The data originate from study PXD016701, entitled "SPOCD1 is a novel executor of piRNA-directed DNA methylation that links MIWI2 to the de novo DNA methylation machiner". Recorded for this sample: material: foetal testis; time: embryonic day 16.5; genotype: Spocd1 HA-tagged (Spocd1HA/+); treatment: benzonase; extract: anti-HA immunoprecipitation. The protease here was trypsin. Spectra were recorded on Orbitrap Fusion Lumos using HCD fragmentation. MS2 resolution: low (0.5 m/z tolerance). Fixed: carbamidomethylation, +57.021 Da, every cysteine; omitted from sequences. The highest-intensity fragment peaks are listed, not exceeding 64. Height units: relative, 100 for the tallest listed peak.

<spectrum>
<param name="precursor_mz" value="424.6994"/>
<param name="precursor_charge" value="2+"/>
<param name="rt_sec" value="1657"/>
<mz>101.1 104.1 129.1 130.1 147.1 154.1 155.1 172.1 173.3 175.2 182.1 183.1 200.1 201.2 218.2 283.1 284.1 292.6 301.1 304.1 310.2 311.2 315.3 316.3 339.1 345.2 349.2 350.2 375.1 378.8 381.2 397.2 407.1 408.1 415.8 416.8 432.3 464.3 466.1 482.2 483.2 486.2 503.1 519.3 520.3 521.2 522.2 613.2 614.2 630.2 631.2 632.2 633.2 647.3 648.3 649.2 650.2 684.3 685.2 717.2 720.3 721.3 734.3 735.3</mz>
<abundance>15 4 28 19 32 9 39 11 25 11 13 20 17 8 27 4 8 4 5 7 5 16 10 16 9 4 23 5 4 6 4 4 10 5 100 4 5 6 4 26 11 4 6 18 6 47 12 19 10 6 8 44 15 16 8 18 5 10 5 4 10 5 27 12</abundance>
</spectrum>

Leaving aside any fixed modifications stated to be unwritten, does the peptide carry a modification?
Negative.

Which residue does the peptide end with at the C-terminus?
Lysine, symbol K.

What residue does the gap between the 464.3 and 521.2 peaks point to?
The spacing comes out at 56.9. That corresponds to glycine (G), residue mass 57.0.

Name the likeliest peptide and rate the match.
#1 QAQGDMAK - 0.99

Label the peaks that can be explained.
[(101.1, "a(1)"), (104.1, "M immonium"), (129.1, "y(1)-H2O"), (147.1, "y(1)"), (172.1, "a(2)"), (182.1, "b(2)-H2O"), (183.1, "b(2)-NH3"), (200.1, "b(2)"), (218.2, "y(2)"), (310.2, "b(3)-H2O"), (311.2, "b(3)-NH3"), (349.2, "y(3)"), (350.2, "y(3) iso1"), (415.8, "prec-H2O^2"), (464.3, "y(4)"), (482.2, "b(5)-H2O"), (503.1, "y(5)-H2O"), (521.2, "y(5)"), (522.2, "y(5) iso1"), (613.2, "b(6)-H2O"), (631.2, "b(6)"), (649.2, "y(6)"), (650.2, "y(6) iso1"), (684.3, "b(7)-H2O"), (720.3, "y(7)"), (721.3, "y(7) iso1")]